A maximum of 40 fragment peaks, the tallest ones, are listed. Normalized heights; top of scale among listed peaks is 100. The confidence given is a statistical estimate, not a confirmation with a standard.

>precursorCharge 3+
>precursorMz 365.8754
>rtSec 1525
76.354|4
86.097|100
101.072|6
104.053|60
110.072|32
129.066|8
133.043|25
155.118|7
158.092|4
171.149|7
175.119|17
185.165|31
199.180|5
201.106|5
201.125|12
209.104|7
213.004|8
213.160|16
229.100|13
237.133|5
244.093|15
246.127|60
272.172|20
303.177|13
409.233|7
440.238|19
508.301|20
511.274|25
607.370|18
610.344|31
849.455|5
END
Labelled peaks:
y1 +R 175.119
y3 +AG 303.177
y4 +H 440.238
y5 +A 511.274
y6 +V 610.344
y1-NH3 158.092
a1 133.043
a2 246.127
internal AG-CO 101.072
internal AG 129.066
internal LV-CO 185.165
internal AH 209.104
internal LV 213.160
L/I immonium 86.097
H immonium 110.072
Best hit: C[Carbamidomethyl]ILVVAHAGR
Confidence: 0.99
Mods: carbamidomethylation on C1 | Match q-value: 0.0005 | Order not fixed by the main ion series: C1-V4, A8-G9

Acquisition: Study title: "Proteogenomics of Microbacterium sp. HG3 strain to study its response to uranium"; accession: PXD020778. Species sampled: Microbacterium sp. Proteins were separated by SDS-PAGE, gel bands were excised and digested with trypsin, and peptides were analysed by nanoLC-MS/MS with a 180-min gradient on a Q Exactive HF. Sample details: strain: HG3. The protease here was trypsin. Tandem mass spectra were obtained on Q Exactive HF.